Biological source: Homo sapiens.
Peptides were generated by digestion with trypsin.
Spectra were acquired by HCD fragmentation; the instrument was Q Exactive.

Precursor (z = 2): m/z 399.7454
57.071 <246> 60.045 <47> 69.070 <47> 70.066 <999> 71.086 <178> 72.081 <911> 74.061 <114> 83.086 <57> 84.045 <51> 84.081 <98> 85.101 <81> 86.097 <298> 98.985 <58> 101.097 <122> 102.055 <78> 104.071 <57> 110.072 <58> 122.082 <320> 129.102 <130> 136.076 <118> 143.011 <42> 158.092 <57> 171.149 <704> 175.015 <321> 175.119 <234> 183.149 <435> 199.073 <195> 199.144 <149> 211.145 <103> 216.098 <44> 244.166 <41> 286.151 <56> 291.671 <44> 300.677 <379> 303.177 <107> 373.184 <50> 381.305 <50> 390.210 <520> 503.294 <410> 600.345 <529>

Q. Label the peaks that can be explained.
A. 175.119 is y1, 303.177 is y2, 390.210 is y3, 503.294 is y4, 600.345 is y5, 300.677 is y5++, 199.144 is b2, 158.092 is y1-NH3, 286.151 is y2-NH3, 373.184 is y3-NH3, 291.671 is y5-H2O++, 171.149 is a2, 183.149 is internal PL-CO, 211.145 is internal PL, 216.098 is internal SQ, 60.045 is S immonium, 70.066 is P immonium, 72.081 is V immonium, 84.045 is Q-NH3 immonium, 86.097 is L/I immonium

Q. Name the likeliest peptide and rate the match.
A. {"VVPLSQR": "confident"}